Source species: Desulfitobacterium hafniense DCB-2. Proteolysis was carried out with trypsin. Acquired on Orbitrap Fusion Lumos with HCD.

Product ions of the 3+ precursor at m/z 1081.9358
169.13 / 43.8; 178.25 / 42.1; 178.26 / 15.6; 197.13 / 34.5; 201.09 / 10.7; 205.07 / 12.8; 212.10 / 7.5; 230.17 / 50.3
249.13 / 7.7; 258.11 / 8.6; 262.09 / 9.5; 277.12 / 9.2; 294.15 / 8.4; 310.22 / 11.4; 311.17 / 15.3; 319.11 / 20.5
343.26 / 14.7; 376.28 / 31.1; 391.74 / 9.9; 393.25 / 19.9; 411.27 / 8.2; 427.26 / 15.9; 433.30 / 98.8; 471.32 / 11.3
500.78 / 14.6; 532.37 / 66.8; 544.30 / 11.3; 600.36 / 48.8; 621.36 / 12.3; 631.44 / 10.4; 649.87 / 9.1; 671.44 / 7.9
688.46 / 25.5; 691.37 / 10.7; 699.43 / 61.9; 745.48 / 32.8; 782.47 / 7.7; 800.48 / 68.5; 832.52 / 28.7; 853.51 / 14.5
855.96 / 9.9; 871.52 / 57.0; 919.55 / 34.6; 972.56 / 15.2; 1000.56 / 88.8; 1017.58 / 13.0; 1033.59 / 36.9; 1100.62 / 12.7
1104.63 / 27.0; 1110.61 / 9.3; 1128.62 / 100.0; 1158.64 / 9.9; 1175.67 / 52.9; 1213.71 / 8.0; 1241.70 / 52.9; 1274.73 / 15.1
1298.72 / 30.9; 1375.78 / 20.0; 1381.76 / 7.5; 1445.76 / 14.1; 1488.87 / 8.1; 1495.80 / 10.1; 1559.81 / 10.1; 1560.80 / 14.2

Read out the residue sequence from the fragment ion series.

For precursor m/z 1081.9358 and charge 3+: neutral mass 3242.786 Da.

y-ion ladder, read starting at the C-terminus, from H2O plus a proton (19.018):
y1 376.28: +357.26 = K(+229.16)
y2 433.30: +57.02 = G
y3 532.37: +99.07 = V
y4 631.44: +99.07 = V
y5 688.46: +57.02 = G
y6 745.48: +57.02 = G
y7 832.52: +87.04 = S
y8 919.55: +87.03 = S
y9 1033.59: +114.04 = N
y10 1104.63: +71.04 = A
y11 1175.67: +71.04 = A
y12 1274.73: +99.06 = V
y13 1375.78: +101.05 = T
y14 1488.87: +113.09 = L/I
Going from the last y ion to the whole peptide (MH+): 1754.92 = an unread stretch

b series (read from the N-terminus; start 1.007, a proton):
b1 343.26: +342.25 = L/I with the terminal +229.16
b2 471.32: +128.06 = Q
b3 600.36: +129.04 = perhaps E
b4 699.43: +99.07 = V
b5 800.48: +101.05 = T
b6 871.52: +71.04 = A
b7 1000.56: +129.04 = E
b8 1128.62: +128.06 = Q
b9 1241.70: +113.08 = L/I
b10 1298.72: +57.02 = G
b11 1445.76: +147.04 = M(+15.99)
b12 1559.81: +114.05 = N

Given the precursor mass, the b ion at 1559.81 and the y ion at 1488.87 break bonds that are 196.12 apart: a gap that could be P + V

Together the steps give [TMT6plex]-LQ{129.04}VTAEQLGM[Oxidation]N{196.12}LTVAANSSGGVVGK[TMT6plex], with each open stretch written as its mass. L is written for L/I.

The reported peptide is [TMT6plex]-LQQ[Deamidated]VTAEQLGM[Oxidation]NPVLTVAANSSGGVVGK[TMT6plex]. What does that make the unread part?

Q[Deamidated] weighs 129.043, for the gap of 129.04.
PV weighs 196.121, for the gap of 196.12.
Its calculated mass is 3242.759 Da, and the precursor gives 3242.786.

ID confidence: probable
Alternative assignments: [TMT6plex]-LQ[Deamidated]QVTAEQLGM[Oxidation]NPVLTVAANSSGGVVGK[TMT6plex], unlikely
Interpreted peaks (first sequence): internal-PV-CO 169.13, internal-PV 197.13, internal-AE 201.09, internal-GM[Oxidation] 205.07, internal-NP 212.10, intact tag 230.17, internal-QQ[Deamidated] 258.11, internal-M[Oxidation]N 262.09, internal-PVL 310.22, internal-NPV 311.17, internal-GM[Oxidation]N 319.11, b(1) 343.26, y(1) 376.28, internal-PVLT 411.27, y(2) 433.30, b(2) 471.32, y(3) 532.37, b(3) 600.36, y(4) 631.44, y(5)-NH3 671.44, y(5) 688.46, b(4) 699.43, y(6) 745.48, b(5)-H2O 782.47, b(5) 800.48, y(7) 832.52, b(6)-H2O 853.51, b(6) 871.52, y(8) 919.55, a(7) 972.56, b(7) 1000.56, y(9) 1033.59, a(8) 1100.62, y(10) 1104.63, b(8)-H2O 1110.61, b(8) 1128.62, y(11)-NH3 1158.64, y(11) 1175.67, a(9) 1213.71, b(9) 1241.70, y(12) 1274.73, b(10) 1298.72, y(13) 1375.78, b(11)-CH4SO 1381.76, b(11) 1445.76, y(14) 1488.87, b(12)-CH4SO 1495.80, b(12) 1559.81, b(12) iso1 1560.80